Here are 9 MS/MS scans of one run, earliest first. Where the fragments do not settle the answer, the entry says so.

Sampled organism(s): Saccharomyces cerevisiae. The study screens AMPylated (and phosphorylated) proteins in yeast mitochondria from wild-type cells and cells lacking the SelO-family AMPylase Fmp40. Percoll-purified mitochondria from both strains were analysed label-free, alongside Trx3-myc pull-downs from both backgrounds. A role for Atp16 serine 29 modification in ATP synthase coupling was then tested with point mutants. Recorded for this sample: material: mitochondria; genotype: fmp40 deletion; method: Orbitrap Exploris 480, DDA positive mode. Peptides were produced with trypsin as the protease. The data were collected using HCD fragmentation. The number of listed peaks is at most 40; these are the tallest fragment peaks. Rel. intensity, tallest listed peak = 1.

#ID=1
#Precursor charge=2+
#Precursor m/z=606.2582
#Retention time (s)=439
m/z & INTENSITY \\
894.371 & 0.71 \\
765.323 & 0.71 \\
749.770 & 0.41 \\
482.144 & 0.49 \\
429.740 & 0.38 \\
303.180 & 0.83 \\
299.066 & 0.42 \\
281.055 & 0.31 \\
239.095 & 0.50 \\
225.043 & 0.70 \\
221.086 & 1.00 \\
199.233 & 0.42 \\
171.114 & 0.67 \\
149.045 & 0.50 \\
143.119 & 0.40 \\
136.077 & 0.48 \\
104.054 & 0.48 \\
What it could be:
#1 VAM[Oxidation]ESEMDQR | 90%
Calculated mass: 1210.4958 Da
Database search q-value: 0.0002
Neutral mass: 1210.502 Da
Marked peaks:
y2: 303.180
y6: 765.323
y7: 894.371
b2: 171.114
a2: 143.119
imm. M: 104.054

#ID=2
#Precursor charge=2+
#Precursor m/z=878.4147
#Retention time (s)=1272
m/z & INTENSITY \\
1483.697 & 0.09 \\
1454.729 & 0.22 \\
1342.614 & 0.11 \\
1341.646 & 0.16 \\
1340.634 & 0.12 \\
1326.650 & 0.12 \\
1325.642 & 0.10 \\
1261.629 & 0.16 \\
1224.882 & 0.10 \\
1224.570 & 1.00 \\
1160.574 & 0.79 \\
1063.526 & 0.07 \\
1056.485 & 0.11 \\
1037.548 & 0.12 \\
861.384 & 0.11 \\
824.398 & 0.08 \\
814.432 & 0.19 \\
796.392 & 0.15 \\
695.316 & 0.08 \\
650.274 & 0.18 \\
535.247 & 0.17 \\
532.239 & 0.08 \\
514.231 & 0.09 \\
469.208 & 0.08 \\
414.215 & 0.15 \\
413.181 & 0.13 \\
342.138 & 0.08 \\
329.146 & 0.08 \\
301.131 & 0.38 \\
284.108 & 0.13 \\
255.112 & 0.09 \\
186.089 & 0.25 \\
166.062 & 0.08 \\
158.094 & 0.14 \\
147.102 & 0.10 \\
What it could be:
#1 NASSATPATMTSM[Oxidation]VSQR | 85%
Calculated mass: 1754.7927 Da
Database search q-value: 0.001
Neutral mass: 1754.815 Da
Marked peaks:
y7: 824.398
y9: 1056.485
y11: 1224.570
y14: 1483.697
b2: 186.089
b6: 532.239
y10-CH4SO: 1063.526
y11-CH4SO: 1160.574
y12-CH4SO: 1261.629
b3-H2O: 255.112
b5-H2O: 413.181
b6-H2O: 514.231
a2: 158.094

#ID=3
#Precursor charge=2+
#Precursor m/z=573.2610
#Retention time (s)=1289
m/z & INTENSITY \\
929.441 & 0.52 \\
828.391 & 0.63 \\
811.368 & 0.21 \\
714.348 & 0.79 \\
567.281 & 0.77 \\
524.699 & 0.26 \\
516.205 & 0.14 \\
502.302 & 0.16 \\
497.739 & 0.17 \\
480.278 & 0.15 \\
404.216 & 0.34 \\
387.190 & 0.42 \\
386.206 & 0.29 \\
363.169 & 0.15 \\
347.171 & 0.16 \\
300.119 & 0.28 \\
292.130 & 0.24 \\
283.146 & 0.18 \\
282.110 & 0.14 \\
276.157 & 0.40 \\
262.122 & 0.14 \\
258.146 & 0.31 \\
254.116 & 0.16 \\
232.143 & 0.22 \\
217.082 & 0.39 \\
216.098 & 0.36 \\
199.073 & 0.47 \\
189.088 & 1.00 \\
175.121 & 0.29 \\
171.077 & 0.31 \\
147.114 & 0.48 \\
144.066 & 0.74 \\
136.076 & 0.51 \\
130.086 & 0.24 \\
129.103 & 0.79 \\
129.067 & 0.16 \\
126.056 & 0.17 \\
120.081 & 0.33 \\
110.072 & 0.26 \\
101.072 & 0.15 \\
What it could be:
#1 DTTNFYQEK | 99%
Calculated mass: 1144.5037 Da
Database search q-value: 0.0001
Neutral mass: 1144.507 Da
Marked peaks:
y1: 147.114
y2: 276.157
y3: 404.216
y4: 567.281
y5: 714.348
y6: 828.391
y7: 929.441
b2: 217.082
y1-H2O: 129.103
y1-NH3: 130.086
y2-H2O: 258.146
y3-H2O: 386.206
y3-NH3: 387.190
y6-NH3: 811.368
b2-H2O: 199.073
b3-H2O: 300.119
a2: 189.088
int(TN): 216.098
int(NF): 262.122
int(YQ): 292.130
int(TNF): 363.169
imm. Q: 101.072
imm. F: 120.081
imm. Y: 136.076

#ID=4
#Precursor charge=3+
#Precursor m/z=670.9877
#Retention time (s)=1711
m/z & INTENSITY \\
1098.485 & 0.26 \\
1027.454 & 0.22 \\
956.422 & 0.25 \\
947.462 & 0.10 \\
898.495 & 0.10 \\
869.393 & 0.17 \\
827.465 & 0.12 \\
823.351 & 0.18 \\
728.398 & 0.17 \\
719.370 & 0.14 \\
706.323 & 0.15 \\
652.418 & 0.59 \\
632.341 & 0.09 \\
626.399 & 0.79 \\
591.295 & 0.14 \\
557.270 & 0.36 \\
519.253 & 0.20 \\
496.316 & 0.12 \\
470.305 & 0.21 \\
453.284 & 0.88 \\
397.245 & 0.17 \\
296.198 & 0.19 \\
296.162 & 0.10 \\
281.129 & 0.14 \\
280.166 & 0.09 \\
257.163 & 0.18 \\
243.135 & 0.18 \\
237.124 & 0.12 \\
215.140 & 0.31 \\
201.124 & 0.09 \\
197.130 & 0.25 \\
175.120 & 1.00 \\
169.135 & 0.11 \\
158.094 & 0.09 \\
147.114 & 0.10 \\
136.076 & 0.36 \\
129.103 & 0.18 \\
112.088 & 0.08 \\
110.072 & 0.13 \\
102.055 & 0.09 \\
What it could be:
#1 KESSFDELQNNSISQER | 90%
Calculated mass: 2009.9290 Da
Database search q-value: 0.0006
Neutral mass: 2009.941 Da
Marked peaks:
y1: 175.120
y4: 519.253
y5: 632.341
y6: 719.370
y8: 947.462
b7: 823.351
y1-NH3: 158.094
imm. E: 102.055
imm. R-NH3: 112.088
Probable second peptide in the scan: ELAASYDTMPSR [z=2] - b2 243.135, y5 591.295, y6 706.323, y8 956.422, y9 1027.454

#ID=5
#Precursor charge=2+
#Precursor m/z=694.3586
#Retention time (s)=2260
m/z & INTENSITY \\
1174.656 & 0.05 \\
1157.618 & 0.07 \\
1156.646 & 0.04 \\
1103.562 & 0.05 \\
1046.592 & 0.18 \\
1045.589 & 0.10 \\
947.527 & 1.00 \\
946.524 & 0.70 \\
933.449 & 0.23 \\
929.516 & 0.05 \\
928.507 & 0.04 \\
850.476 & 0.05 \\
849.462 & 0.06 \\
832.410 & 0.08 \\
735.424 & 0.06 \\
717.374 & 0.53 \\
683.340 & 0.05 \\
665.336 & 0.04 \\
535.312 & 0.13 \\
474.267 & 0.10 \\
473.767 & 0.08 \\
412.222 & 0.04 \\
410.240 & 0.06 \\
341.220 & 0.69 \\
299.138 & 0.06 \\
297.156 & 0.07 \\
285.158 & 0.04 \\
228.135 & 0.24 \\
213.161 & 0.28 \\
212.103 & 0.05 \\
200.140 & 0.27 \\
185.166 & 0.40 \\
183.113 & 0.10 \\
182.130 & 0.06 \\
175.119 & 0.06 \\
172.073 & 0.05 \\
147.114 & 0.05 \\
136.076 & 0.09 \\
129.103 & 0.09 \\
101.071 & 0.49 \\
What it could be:
#1 LGNGITDPSMNIR | 90%
Calculated mass: 1386.6925 Da
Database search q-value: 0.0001
Neutral mass: 1386.703 Da
Marked peaks:
y1: 175.119
y6: 717.374
y7: 832.410
y8: 933.449
y10: 1103.562
b3: 285.158
Probable second peptide in the scan: LVQVPNSISTTVK [z=2] - y1 147.114, b2 213.161, b3 341.220, y5 535.312, y7 735.424, y9 946.524, y10 1045.589

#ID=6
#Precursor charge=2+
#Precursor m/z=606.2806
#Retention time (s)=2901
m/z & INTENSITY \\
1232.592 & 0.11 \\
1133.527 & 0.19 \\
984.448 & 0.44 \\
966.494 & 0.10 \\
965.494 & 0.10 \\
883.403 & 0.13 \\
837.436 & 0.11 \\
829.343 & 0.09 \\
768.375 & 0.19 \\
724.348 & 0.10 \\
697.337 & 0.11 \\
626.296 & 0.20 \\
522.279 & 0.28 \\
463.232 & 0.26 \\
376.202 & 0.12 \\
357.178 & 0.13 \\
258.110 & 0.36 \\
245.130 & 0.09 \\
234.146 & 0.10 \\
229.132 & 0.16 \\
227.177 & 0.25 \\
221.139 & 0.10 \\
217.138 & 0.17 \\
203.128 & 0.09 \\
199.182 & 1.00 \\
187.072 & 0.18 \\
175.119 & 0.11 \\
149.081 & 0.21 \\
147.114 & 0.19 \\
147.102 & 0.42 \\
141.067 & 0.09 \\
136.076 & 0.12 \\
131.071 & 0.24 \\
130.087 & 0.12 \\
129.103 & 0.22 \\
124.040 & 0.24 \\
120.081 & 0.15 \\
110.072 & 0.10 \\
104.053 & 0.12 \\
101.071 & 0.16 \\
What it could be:
#1 GM[Oxidation]ENELPFMK | 55%
Neutral mass: 1210.547 Da
Marked peaks:
y1: 147.114
y4: 522.279
y1-H2O: 129.103
y1-NH3: 130.087
b2-CH4SO: 141.067
imm. M: 104.053
imm. F: 120.081

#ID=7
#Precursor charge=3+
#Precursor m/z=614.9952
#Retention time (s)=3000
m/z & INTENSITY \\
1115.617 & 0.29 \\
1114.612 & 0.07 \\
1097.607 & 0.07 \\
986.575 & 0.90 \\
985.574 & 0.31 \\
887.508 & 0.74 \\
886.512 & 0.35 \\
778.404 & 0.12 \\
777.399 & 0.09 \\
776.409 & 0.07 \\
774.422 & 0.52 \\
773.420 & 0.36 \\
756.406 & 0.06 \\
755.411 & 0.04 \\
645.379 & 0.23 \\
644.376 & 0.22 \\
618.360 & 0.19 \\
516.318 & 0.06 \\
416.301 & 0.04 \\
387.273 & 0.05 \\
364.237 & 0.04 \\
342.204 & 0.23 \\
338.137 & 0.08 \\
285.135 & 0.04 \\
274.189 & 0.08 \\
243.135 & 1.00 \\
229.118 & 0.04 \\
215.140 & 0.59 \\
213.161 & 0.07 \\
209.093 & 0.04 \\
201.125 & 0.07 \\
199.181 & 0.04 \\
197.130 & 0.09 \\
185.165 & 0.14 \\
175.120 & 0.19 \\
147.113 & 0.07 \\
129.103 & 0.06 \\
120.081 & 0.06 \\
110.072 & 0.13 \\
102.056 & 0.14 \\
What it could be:
#1 ILHFLEEDDISDKIR | 90%
Calculated mass: 1841.9523 Da
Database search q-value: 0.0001
Neutral mass: 1841.964 Da
Marked peaks:
y1: 175.120
y3: 416.301
y5: 618.360
b3: 364.237
a2: 199.181
imm. E: 102.056
imm. H: 110.072
imm. F: 120.081

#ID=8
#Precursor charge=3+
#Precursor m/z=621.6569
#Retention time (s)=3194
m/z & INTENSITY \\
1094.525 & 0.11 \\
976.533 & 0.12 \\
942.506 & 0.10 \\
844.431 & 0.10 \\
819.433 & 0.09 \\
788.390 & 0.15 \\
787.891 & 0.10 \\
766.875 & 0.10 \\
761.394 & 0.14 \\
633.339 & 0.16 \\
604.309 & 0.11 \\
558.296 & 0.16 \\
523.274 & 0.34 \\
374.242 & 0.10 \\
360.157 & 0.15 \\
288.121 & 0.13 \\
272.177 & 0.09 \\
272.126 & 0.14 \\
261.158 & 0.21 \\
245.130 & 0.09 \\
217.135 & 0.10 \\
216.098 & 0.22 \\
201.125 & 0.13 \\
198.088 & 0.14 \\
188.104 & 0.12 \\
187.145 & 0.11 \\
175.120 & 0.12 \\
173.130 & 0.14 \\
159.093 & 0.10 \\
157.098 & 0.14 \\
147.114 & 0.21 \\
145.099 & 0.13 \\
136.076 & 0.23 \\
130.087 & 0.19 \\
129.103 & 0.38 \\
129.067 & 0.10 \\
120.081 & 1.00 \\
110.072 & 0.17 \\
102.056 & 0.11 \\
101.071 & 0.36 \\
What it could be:
#1 NTVLDLLSVM[Oxidation]THPHNR | 90%
Calculated mass: 1861.9469 Da
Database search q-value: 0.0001
Neutral mass: 1861.949 Da
Marked peaks:
y1: 175.120
y4: 523.274
y6: 761.394
y9: 1094.525
y10²⁺: 604.309
b2: 216.098
b14²⁺: 787.891
b2-H2O: 198.088
a2: 188.104
imm. H: 110.072
b14²⁺ isotope: 788.390

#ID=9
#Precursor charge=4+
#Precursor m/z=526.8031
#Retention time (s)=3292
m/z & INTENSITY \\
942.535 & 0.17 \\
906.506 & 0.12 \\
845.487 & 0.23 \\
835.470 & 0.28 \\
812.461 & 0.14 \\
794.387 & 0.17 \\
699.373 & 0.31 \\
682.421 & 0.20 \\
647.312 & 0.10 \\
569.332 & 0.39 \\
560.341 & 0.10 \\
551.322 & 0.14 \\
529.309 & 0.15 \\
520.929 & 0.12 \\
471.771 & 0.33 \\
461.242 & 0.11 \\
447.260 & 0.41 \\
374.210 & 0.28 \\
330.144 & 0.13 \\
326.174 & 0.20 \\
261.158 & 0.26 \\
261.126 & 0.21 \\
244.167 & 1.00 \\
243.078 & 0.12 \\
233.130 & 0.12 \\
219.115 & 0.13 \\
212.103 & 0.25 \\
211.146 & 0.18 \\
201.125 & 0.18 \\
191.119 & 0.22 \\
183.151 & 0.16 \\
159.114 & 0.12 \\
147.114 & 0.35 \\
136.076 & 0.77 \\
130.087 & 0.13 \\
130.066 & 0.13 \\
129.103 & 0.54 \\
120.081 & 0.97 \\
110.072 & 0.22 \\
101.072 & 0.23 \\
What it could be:
#1 KELKPLNFSIPNYISVNK | 90%
Calculated mass: 2103.1728 Da
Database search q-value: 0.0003
Neutral mass: 2103.183 Da
Marked peaks:
y1: 147.114
y2: 261.158
y4: 447.260
y5: 560.341
b9²⁺: 529.309
y1-H2O: 129.103
y1-NH3: 130.087
imm. F: 120.081
imm. Y: 136.076